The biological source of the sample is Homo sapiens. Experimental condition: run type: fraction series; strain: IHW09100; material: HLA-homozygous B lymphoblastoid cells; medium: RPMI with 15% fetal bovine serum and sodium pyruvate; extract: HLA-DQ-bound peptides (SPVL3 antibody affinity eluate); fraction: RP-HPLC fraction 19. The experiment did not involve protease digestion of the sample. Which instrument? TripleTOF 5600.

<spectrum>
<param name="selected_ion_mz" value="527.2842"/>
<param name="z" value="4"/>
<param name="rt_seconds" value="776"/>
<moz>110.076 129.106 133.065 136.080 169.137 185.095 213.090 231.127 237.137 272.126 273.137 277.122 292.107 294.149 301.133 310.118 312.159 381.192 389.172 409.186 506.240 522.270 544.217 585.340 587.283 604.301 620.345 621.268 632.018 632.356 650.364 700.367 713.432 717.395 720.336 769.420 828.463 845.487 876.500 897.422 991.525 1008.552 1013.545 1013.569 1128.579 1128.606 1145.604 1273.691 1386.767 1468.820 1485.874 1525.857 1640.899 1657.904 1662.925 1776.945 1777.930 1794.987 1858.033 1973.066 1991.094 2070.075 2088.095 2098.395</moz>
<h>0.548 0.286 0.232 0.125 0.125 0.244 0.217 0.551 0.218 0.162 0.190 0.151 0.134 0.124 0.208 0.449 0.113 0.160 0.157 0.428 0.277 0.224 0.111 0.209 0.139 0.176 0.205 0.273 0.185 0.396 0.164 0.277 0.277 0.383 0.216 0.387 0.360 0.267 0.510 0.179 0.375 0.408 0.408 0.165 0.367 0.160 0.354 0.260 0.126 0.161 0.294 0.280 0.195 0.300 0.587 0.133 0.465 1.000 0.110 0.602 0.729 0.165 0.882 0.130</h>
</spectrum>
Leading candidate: DPVHGDVIKHYKIRSLDN
Chance of being right: 0.99
Formula: C93H148N28O28
Calculated monoisotopic mass: 2105.1018 Da
Share of listed intensity explained: 62%
Bonds covered: 15 of 17
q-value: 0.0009
From protein: Tyrosine-protein kinase Lyn (LYN, P07948)
Neutral mass: 2105.108 Da
Stretches of unproven order: R14-L16
Identified fragments:
- y1 +N, 133.065
- y5, 604.301
- y6 +I, 717.395
- y7 +K, 845.487
- y8 +Y, 1008.552
- y9 +H, 1145.604
- y10 +K, 1273.691
- y11 +I, 1386.767
- y12 +V, 1485.874
- y14 +GD, 1657.904
- y15 +H, 1794.987
- y16+++ +V, 632.018
- y17 +P, 1991.094
- b2 +DP, 213.090
- b3 +V, 312.159
- b5 +HG, 506.240
- b6 +D, 621.268
- b7 +V, 720.336
- b16+++, 620.345
- y5-NH3, 587.283
- y6-NH3, 700.367
- y7-NH3, 828.463
- y8-NH3, 991.525
- y9-NH3, 1128.579
- y12-NH3, 1468.820
- y15-H2O, 1776.945
- y15-NH3, 1777.930
- y17-H2O, 1973.066
- b3-H2O, 294.149
- b14-H2O, 1640.899
- a2, 185.095
- int(VH), 237.137
- int(GDV), 272.126
- int(HY-CO), 273.137
- int(HY), 301.133
- int(HGD), 310.118
- int(VHGD), 409.186
- y16+++ iso1, 632.356